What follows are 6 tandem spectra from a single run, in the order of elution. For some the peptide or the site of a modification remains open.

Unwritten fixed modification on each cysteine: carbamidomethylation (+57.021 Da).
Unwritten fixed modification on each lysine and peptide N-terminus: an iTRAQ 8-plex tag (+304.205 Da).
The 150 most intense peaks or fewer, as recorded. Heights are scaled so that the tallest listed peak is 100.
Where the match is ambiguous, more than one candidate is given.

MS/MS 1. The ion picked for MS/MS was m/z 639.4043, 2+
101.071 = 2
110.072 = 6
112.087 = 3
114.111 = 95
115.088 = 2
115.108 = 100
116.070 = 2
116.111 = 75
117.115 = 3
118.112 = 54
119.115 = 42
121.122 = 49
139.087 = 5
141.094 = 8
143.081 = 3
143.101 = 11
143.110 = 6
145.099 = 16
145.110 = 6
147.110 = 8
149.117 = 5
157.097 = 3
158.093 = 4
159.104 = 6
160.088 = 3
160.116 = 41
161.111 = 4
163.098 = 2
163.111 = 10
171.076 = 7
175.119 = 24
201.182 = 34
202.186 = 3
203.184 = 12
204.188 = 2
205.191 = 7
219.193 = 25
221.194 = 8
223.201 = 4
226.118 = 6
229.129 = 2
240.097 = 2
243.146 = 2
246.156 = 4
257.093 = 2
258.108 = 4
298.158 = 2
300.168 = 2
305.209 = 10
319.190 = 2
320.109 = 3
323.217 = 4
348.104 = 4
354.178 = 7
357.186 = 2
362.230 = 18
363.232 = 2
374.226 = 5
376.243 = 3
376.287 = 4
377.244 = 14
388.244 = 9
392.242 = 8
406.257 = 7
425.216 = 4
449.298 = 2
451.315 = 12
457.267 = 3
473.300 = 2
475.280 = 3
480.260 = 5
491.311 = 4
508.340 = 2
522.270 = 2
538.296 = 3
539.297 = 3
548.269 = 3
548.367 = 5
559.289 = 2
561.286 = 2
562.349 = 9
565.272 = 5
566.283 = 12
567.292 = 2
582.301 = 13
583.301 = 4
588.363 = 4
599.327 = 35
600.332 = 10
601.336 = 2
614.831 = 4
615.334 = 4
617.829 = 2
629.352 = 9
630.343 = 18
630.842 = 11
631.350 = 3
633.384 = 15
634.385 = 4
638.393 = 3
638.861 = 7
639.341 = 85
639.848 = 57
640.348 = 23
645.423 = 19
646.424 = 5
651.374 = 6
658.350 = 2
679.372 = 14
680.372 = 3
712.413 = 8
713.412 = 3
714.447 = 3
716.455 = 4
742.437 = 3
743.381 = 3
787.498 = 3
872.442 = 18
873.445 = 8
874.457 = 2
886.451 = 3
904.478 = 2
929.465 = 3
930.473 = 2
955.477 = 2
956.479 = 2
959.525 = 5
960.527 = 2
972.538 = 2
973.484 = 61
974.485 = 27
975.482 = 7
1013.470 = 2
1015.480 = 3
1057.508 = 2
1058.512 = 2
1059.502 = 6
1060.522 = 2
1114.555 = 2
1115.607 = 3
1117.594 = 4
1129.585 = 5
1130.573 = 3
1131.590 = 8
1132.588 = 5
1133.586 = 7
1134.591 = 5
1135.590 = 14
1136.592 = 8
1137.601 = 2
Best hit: GSLAPPK 45%
Precursor neutral mass: 1276.794 Da
Labelled peaks: 451.315 y1, 548.367 y2, 645.423 y3, 716.455 y4, 362.230 b1, 562.349 b3, 633.384 b4, 305.209 cleaved tag, 114.111 reporter ion, 115.108 reporter ion, 116.111 reporter ion, 117.115 reporter ion, 118.112 reporter ion, 119.115 reporter ion, 121.122 reporter ion, 363.232 b1+i, 634.385 b4+i, 646.424 y3+i

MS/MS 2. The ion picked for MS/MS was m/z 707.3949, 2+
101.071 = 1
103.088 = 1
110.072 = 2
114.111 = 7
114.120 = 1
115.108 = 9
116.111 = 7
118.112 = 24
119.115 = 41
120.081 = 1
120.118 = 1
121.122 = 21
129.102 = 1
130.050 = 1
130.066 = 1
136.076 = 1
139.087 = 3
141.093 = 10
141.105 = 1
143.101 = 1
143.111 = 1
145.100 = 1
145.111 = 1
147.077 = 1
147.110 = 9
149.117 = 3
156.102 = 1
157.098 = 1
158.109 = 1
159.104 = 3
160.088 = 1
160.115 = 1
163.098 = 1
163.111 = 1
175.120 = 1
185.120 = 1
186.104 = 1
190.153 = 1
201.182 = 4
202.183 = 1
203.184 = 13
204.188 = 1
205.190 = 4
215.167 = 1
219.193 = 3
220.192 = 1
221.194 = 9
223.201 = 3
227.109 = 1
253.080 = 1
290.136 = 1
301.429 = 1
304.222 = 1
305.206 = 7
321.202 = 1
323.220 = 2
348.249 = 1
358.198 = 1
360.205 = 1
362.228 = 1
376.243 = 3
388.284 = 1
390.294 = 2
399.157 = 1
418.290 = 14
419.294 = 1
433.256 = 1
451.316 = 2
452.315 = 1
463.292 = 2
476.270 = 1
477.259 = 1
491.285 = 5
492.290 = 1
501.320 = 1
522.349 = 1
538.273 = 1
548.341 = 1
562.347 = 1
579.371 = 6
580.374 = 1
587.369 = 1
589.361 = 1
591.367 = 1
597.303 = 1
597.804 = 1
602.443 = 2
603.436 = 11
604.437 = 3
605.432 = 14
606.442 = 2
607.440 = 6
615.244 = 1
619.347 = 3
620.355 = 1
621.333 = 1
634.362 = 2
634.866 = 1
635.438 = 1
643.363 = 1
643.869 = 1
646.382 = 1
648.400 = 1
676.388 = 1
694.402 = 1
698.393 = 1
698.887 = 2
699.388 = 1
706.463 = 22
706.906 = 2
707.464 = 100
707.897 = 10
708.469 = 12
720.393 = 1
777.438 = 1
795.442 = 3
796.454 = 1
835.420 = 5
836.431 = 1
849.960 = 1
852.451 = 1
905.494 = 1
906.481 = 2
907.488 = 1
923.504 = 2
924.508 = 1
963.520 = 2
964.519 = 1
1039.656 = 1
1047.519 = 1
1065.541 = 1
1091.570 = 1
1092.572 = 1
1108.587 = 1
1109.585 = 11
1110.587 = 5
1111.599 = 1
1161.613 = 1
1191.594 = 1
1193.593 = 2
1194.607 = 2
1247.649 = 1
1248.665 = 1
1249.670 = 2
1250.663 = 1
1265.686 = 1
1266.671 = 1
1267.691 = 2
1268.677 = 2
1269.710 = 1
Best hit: DQATDGAK 50%
Precursor neutral mass: 1412.775 Da
Labelled peaks: 451.316 y1, 522.349 y2, 579.371 y3, 694.402 y4, 795.442 y5, 619.347 b3, 720.393 b4, 835.420 b5, 562.347 y3-17, 676.388 y4-18, 777.438 y5-18, 698.393 prec-18^2, 698.887 prec-17^2, 101.071 Q immonium, 114.111 reporter ion, 114.120 reporter ion, 115.108 reporter ion, 116.111 reporter ion, 118.112 reporter ion, 119.115 reporter ion, 120.118 reporter ion, 121.122 reporter ion, 452.315 y1+i, 580.374 y3+i, 620.355 b3+i, 699.388 prec-17^2+i

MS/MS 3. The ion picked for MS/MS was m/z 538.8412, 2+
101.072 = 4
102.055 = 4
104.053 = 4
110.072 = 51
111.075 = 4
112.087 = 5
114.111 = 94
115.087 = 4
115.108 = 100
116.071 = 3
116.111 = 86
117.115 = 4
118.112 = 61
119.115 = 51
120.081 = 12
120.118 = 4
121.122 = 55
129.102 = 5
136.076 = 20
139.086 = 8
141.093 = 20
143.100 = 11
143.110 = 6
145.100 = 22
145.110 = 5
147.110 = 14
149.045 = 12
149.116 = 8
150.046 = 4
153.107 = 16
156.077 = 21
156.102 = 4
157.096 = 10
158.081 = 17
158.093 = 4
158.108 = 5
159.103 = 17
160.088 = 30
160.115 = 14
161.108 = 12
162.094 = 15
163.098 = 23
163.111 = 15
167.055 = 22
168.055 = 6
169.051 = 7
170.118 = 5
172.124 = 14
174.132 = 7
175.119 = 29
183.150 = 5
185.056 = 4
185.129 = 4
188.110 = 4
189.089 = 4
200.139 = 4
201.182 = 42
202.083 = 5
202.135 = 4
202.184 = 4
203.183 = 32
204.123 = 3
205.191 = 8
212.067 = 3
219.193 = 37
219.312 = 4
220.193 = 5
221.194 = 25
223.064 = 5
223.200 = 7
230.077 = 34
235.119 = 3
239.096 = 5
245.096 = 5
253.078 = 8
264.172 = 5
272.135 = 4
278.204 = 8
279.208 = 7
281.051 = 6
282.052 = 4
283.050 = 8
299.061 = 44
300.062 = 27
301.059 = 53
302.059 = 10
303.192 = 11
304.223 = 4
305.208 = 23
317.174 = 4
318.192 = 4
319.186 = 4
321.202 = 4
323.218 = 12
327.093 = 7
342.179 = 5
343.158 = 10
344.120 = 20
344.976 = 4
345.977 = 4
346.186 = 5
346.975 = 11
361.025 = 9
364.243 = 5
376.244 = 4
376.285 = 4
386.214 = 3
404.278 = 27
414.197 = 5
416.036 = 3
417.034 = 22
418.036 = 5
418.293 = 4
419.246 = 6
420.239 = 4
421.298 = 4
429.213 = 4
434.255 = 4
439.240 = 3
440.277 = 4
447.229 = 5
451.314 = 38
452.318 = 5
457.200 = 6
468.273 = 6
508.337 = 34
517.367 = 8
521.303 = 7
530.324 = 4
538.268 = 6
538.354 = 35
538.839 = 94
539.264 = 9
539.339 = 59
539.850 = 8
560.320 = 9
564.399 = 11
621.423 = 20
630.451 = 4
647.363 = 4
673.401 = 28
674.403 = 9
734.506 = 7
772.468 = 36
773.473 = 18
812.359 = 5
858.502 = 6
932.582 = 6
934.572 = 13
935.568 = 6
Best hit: VILASNR 50%
Precursor neutral mass: 1075.668 Da
Labelled peaks: 175.119 y1, 447.229 y4, 560.320 y5, 673.401 y6, 404.278 b1, 517.367 b2, 630.451 b3, 158.093 y1-17, 272.135 y2-17, 429.213 y4-18, 376.285 a1, 530.324 prec-17^2, 538.839 prec^2, 112.087 R-17 immonium, 114.111 reporter ion, 115.108 reporter ion, 116.111 reporter ion, 117.115 reporter ion, 118.112 reporter ion, 119.115 reporter ion, 120.118 reporter ion, 121.122 reporter ion, 539.339 prec^2+i, 674.403 y6+i

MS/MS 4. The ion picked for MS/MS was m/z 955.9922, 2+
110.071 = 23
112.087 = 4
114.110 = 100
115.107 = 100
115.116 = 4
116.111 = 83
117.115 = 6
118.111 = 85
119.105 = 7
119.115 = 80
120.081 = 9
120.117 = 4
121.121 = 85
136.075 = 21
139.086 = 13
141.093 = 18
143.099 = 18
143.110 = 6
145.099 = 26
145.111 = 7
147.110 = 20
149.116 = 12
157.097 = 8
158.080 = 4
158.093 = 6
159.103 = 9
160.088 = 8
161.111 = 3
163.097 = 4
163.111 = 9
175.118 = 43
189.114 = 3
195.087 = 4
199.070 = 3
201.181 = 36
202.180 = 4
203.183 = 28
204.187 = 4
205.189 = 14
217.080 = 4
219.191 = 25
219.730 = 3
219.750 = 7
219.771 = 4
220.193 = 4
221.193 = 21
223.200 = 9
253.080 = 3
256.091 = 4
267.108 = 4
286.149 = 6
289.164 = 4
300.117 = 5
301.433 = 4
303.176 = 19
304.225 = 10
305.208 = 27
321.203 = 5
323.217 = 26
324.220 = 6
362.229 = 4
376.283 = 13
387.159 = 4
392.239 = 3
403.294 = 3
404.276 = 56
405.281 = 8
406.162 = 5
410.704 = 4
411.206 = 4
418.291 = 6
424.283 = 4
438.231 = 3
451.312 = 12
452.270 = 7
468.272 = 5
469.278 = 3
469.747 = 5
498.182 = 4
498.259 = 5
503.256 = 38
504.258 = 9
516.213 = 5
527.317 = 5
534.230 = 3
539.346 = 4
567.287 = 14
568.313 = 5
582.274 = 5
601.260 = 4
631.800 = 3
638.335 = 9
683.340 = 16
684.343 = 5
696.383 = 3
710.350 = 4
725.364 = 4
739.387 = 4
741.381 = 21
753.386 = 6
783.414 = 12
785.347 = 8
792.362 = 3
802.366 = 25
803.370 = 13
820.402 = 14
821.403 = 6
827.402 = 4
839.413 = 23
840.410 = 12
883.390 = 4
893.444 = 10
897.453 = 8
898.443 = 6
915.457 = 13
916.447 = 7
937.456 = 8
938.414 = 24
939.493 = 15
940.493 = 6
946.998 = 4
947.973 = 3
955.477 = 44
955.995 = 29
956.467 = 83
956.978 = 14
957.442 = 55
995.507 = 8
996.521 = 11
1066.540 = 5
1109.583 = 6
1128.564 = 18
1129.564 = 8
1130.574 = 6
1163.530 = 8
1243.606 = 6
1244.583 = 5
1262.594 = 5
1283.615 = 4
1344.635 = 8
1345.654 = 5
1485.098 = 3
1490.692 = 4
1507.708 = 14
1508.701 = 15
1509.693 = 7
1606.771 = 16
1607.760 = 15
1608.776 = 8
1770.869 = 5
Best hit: VYTDNVLPSDAEGAR 99%
Bond coverage: 10 of 14
Precursor neutral mass: 1909.970 Da
Labelled peaks: 175.118 y1, 303.176 y3, 503.256 y5, 802.366 y8, 915.457 y9, 1128.564 y11, 1243.606 y12, 1344.635 y13, 1507.708 y14, 404.276 b1, 783.414 b4, 897.453 b5, 996.521 b6, 158.093 y1-17, 286.149 y3-17, 601.260 y6-17, 785.347 y8-17, 898.443 y9-17, 1490.692 y14-17, 376.283 a1, 539.346 a2, 946.998 prec-18^2, 955.995 prec^2, 300.117 int(PSD), 112.087 R-17 immonium, 136.075 Y immonium, 114.110 reporter ion, 115.107 reporter ion, 115.116 reporter ion, 116.111 reporter ion, 117.115 reporter ion, 118.111 reporter ion, 119.105 reporter ion, 119.115 reporter ion, 120.117 reporter ion, 121.121 reporter ion, 405.281 b1+i, 504.258 y5+i, 803.370 y8+i, 1129.564 y11+i, 1130.574 y11+2i, 1508.701 y14+i, 1509.693 y14+2i

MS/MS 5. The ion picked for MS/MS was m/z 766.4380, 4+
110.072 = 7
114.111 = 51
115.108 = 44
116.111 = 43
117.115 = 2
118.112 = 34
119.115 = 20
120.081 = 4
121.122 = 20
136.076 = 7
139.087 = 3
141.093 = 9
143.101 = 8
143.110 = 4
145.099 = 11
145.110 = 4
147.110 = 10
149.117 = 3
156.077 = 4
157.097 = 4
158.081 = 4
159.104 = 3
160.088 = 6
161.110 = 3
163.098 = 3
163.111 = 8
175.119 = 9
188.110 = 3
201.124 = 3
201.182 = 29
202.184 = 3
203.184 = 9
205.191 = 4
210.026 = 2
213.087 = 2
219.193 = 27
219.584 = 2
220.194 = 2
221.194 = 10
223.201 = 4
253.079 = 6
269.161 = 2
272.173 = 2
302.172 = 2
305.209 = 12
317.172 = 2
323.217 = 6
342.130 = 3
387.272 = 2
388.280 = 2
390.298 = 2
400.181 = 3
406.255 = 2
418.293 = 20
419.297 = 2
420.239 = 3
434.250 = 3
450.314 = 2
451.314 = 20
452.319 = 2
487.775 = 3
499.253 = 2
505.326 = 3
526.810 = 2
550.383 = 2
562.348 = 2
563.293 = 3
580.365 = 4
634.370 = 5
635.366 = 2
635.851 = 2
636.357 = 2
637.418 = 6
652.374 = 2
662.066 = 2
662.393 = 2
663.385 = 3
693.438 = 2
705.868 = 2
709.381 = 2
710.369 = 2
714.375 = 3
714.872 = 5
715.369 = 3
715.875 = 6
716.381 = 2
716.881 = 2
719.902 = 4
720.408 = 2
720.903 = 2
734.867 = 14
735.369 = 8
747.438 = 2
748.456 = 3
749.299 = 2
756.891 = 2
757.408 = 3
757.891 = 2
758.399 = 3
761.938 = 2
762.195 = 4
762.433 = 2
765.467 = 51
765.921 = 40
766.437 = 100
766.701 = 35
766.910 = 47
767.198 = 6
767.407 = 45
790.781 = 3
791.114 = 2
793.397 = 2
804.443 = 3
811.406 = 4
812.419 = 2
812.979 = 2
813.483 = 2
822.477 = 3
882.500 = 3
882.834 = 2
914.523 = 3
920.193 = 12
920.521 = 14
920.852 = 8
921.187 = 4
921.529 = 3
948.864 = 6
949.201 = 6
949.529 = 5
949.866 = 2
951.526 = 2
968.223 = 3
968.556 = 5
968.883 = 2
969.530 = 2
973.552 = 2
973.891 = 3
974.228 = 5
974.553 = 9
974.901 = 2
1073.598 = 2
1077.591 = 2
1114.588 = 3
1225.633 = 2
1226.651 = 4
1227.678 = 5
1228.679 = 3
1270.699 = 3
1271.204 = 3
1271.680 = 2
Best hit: LSEAGEKDKIQEELEK 85%
Bond coverage: 11 of 15
Precursor neutral mass: 3061.723 Da
Labelled peaks: 451.314 y1, 580.365 y2, 693.438 y3, 822.477 y4, 951.526 y5, 812.979 y8^2, 882.500 y15^3, 418.293 b1, 505.326 b2, 634.370 b3, 762.433 b5, 719.902 b8^2, 662.066 b10^3, 790.781 b13^3, 562.348 y2-18, 1270.699 y14-18^2, 390.298 a1, 761.938 prec-18^4, 762.195 prec-17^4, 114.111 reporter ion, 115.108 reporter ion, 116.111 reporter ion, 117.115 reporter ion, 118.112 reporter ion, 119.115 reporter ion, 121.122 reporter ion, 419.297 b1+i, 452.319 y1+i, 720.408 b8^2+i, 720.903 b8^2+2i, 791.114 b13^3+i, 813.483 y8^2+i, 882.834 y15^3+i, 1271.204 y14-18^2+i

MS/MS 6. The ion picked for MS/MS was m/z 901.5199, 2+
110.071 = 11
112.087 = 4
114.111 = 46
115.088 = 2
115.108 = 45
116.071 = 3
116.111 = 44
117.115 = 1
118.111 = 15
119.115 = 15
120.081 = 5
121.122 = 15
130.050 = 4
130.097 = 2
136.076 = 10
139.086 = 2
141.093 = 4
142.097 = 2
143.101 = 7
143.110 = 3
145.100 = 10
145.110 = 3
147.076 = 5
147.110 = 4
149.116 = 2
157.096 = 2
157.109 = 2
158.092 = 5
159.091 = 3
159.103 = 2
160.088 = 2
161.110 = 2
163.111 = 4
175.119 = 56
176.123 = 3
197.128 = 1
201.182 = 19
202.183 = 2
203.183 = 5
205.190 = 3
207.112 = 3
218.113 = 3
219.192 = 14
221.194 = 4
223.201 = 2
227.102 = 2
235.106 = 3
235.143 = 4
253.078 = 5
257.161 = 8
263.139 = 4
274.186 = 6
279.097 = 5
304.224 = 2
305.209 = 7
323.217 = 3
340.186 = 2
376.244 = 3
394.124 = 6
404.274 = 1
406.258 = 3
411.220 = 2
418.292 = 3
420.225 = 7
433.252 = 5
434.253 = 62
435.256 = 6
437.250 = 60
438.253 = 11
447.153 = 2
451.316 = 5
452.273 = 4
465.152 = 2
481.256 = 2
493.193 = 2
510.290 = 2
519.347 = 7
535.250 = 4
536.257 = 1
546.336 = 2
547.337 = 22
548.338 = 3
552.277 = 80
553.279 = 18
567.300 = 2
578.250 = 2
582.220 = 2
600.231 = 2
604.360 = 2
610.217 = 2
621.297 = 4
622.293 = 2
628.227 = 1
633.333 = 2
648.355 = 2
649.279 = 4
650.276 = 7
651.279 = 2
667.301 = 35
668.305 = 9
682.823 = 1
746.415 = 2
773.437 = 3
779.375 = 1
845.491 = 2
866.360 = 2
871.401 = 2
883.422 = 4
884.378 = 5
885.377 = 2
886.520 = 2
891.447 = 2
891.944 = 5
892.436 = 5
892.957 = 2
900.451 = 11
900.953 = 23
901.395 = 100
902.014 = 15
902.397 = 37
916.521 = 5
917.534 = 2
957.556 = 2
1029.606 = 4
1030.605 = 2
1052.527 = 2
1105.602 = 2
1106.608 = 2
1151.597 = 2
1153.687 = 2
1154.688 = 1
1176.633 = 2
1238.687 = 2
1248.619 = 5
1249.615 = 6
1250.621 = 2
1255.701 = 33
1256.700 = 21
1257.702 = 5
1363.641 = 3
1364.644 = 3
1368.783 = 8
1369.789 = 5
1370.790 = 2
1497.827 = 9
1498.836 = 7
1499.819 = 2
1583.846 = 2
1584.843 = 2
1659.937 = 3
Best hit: EIPEIAVINSGSIR 95%
Bond coverage: 8 of 13
Precursor neutral mass: 1801.025 Da
Labelled peaks: 175.119 y1, 633.333 y6, 746.415 y7, 845.491 y8, 916.521 y9, 1029.606 y10, 1255.701 y12, 1368.783 y13, 434.253 b1, 547.337 b2, 773.437 b4, 886.520 b5, 957.556 b6, 157.109 y1-18, 158.092 y1-17, 406.258 a1, 519.347 a2, 340.186 int(IPE), 411.220 int(PEIA), 510.290 int(PEIAV), 112.087 R-17 immonium, 114.111 reporter ion, 115.108 reporter ion, 116.111 reporter ion, 117.115 reporter ion, 118.111 reporter ion, 119.115 reporter ion, 121.122 reporter ion, 176.123 y1+i, 435.256 b1+i, 548.338 b2+i, 1030.605 y10+i, 1256.700 y12+i, 1257.702 y12+2i, 1369.789 y13+i, 1370.790 y13+2i

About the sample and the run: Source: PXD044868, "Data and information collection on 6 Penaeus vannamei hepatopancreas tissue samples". The sample material stems from Penaeus vannamei. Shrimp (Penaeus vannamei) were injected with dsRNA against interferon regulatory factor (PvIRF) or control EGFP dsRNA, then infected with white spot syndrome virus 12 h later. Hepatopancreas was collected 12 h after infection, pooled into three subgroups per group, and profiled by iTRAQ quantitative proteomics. Sample details: material: hepatopancreas; treatment: white spot syndrome virus infection; time: 12 h post infection. Enzyme used for proteolysis: trypsin. Source instrument: Q Exactive HF.